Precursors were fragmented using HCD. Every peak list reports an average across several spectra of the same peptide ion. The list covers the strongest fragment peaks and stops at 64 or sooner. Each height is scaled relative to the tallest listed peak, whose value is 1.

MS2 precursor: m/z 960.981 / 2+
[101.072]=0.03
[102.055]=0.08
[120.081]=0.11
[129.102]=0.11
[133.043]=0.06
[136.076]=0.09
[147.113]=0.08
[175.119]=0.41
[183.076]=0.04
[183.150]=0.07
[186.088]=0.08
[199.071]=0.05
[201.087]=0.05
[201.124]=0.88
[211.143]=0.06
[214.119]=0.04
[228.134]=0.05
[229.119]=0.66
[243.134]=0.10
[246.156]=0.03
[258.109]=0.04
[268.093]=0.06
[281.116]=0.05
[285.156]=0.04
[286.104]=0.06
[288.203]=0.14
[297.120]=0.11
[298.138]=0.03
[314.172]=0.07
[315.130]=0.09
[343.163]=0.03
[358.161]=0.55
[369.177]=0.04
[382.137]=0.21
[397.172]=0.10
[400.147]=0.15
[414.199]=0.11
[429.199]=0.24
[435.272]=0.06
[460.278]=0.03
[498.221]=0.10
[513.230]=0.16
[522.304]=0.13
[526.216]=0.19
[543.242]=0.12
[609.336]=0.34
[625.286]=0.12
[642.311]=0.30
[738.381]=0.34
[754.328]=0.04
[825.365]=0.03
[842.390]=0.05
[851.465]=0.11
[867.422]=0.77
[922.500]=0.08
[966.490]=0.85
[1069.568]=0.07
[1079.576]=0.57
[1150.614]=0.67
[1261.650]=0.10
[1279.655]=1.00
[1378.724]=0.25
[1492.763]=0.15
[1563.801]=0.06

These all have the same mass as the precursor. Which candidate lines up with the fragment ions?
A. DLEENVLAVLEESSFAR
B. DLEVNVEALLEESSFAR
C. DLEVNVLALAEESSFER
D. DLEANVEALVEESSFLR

Option D. b and y ions matched to peaks: 6 for A, 6 for B, 6 for C and 20 for D.

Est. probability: 99%
Labelled peaks:
175.119	y1
288.203	y2
435.272	y3
522.304	y4
609.336	y5
738.381	y6
867.422	y7
966.490	y8
1079.576	y9
1150.614	y10
1279.655	y11
1378.724	y12
1492.763	y13
1563.801	y14
229.119	b2
358.161	b3
429.199	b4
543.242	b5
642.311	b6
842.390	b8
1261.650	y11-H2O
526.216	b5-NH3
625.286	b6-NH3
754.328	b7-NH3
825.365	b8-NH3
201.124	a2
183.076	EA-H2O internal
186.088	AN internal
201.087	EA internal
214.119	NV internal
243.134	LE internal
285.156	ANV internal
297.120	EAN-H2O internal
314.172	LEA internal
315.130	EAN internal
343.163	NVE internal
414.199	EANV internal
102.055	imm E
120.081	imm F